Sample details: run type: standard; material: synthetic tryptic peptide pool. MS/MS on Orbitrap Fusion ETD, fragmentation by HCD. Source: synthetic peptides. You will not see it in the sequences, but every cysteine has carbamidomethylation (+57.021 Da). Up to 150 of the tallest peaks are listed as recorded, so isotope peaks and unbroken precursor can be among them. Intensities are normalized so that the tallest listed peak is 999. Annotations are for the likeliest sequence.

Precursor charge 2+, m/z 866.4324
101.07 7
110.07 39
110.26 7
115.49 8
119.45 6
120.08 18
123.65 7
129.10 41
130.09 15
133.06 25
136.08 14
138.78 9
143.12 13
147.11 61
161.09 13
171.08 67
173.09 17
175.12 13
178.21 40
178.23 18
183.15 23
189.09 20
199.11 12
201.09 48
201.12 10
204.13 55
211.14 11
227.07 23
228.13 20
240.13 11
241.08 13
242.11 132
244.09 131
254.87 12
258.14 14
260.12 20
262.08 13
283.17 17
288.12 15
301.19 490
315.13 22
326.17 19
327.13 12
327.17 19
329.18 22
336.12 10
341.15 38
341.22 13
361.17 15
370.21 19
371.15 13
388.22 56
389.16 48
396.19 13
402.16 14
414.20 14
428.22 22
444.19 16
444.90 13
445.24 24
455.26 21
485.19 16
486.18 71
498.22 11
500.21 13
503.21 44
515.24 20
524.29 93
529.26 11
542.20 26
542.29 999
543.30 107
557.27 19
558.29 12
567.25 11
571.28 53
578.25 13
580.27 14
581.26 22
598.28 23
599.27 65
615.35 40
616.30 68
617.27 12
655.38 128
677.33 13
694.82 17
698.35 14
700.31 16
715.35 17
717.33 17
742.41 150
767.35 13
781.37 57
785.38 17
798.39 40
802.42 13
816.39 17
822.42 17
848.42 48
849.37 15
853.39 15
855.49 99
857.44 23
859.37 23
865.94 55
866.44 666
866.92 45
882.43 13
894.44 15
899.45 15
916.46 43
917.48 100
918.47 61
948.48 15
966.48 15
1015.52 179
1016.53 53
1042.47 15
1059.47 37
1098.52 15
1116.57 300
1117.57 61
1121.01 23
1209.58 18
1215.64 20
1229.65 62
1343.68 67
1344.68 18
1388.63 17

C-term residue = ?
Lysine (K)

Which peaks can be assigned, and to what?
147.11 y1+
204.13 y2+
301.19 y3+
388.22 y4+
445.24 y5+
542.29 y6+
655.38 y7+
742.41 y8+
855.49 y9+
1015.52 y10+
1116.57 y11+
1229.65 y12+
1343.68 y13+
189.09 b2+
260.12 b3+
389.16 b4+
503.21 b5+
616.30 b6+
717.33 b7+
129.10 y1-H2O+
130.09 y1-NH3+
283.17 y3-H2O+
370.21 y4-H2O+
428.22 y5-NH3+
524.29 y6-H2O+
171.08 b2-H2O+
242.11 b3-H2O+
371.15 b4-H2O+
485.19 b5-H2O+
486.18 b5-NH3+
598.28 b6-H2O+
599.27 b6-NH3+
700.31 b7-NH3+
859.37 b8-H2O+
1059.47 b10-H2O+
161.09 a2+
361.17 a4+
857.44 parent-H2O++
866.44 parent++
173.09 int. AE-CO
183.15 int. LP-CO
201.09 int. AE
201.12 int. LS
211.14 int. LP
228.13 int. NL
244.09 int. EN
262.08 int. TC
288.12 int. SAE
315.13 int. AEN
329.18 int. NLT
396.19 int. PGSPG
402.16 int. SAEN
543.30 y6+ isotope
1016.53 y10+ isotope
1117.57 y11+ isotope
1344.68 y13+ isotope

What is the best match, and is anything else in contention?
- TSAENLTCLSLPGSPGK (high)